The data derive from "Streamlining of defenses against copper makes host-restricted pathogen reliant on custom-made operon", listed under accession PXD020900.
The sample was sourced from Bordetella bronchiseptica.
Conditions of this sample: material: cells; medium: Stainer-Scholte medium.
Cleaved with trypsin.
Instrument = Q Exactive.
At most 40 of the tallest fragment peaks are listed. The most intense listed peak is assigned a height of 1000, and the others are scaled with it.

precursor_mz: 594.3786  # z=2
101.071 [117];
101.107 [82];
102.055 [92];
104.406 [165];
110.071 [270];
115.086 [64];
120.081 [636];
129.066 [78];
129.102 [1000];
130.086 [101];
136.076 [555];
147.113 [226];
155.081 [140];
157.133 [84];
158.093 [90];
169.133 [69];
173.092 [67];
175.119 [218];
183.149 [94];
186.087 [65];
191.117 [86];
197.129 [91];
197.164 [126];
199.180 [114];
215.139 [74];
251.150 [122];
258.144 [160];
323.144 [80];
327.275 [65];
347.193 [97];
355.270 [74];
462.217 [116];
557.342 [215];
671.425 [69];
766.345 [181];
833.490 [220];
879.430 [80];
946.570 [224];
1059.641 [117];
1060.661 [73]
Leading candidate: KLIYLPIATR
Certainty: 99%
Formula: C57H98N14O13
Share of listed intensity explained: 28%
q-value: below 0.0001
From protein: ferredoxin--NADP(+) reductase (L490_3561, A0ABR4RK72)
Taxon: Bordetella bronchiseptica
Stretches of unproven order: Y4-L5, P6-T9
Peak identities:
  101.11 a1
  136.08 Y immonium
  158.09 y1-NH3
  175.12 y1
  327.28 a3
  355.27 b3
  557.34 y5
  833.49 y7
  946.57 y8
  1059.64 y9